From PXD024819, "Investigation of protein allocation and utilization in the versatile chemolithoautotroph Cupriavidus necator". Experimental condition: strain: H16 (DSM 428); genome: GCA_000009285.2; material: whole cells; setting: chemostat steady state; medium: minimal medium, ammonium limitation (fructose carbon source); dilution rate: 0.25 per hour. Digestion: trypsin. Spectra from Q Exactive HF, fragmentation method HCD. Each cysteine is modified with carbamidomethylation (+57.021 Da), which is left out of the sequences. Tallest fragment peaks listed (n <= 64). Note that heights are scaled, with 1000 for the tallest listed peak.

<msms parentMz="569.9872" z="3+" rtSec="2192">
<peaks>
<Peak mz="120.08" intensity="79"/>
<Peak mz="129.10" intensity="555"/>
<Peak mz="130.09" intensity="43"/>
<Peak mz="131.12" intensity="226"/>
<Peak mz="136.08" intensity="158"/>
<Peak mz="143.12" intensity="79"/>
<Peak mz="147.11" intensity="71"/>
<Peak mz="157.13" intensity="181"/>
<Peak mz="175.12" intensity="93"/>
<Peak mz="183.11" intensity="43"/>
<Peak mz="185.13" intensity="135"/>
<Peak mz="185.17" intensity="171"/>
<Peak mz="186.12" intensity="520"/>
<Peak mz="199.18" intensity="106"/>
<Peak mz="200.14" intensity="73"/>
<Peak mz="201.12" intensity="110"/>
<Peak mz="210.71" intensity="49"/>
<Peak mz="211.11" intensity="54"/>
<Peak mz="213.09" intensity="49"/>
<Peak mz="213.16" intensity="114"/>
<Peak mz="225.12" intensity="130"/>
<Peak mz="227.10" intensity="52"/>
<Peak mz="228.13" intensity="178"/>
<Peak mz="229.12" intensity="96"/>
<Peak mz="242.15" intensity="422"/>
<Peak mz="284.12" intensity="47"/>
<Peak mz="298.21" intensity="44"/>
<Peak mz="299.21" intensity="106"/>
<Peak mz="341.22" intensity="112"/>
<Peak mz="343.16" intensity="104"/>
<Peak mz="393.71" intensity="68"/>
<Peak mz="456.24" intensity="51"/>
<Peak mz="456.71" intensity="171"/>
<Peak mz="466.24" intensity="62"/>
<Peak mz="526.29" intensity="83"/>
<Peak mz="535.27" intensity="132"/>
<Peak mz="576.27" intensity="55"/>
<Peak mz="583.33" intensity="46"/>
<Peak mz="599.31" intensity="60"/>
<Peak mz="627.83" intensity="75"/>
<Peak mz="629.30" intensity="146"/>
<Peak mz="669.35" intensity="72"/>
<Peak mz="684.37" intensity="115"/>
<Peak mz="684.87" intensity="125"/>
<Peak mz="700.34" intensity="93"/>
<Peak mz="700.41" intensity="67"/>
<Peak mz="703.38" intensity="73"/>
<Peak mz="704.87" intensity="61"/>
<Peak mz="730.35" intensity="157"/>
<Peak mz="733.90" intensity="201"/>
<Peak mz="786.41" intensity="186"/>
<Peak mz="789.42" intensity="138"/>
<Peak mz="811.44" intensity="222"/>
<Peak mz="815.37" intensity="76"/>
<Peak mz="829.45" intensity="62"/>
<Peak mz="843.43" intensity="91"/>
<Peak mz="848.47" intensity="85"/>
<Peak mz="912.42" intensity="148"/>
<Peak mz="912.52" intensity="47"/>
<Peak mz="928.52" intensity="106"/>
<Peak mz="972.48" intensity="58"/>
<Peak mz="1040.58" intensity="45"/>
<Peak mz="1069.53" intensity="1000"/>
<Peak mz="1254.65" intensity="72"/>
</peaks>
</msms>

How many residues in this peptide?
14 residues long.

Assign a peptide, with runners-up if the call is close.
1) IQVLGKPEITYYQR	99%

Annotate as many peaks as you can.
mz,ion
1069.53,y8
242.15,b2
733.90,y12++
136.08,Imm-Y
730.35,y5
629.30,y4
789.42,y13-NH3++
535.27,y8++
225.12,b2-NH3
684.87,y11++ iso1
684.37,y11++
341.22,b3
299.21,int LGK
175.12,y1
843.43,y6
627.83,y10++
703.38,b12++
1254.65,y10
466.24,y3
599.31,y9++
972.48,y7

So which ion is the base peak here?
m/z 1069.53 corresponds to y8, i.e. the last 8 residues (PEITYYQR), charge 1+.